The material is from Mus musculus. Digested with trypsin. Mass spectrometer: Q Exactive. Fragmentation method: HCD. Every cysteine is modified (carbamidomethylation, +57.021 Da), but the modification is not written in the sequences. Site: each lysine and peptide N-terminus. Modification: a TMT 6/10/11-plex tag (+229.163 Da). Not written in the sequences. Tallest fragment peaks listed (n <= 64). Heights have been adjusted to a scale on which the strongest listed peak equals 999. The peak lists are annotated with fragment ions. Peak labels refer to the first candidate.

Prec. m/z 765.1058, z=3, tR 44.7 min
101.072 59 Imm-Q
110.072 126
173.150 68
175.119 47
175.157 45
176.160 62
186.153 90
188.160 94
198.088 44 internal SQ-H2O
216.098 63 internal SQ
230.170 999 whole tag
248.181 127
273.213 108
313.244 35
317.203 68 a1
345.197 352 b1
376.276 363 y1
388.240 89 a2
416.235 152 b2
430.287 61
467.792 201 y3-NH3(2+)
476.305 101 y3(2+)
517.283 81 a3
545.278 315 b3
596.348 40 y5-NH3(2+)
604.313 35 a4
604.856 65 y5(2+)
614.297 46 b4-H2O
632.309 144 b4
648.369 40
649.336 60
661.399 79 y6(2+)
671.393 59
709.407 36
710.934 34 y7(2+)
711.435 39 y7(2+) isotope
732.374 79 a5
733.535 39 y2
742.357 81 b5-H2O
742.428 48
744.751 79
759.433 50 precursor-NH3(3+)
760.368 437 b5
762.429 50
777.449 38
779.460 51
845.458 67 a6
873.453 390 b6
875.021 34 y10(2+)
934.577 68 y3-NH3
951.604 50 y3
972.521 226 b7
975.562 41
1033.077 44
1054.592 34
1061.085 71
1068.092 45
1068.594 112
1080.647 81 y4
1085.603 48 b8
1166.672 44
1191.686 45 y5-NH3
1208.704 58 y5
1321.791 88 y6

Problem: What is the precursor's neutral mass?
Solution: From (m/z − 1.00728) × 3 we get 2292.296 Da.

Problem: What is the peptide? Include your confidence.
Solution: DAESQLVLQEW[+31.9898]KK (90%)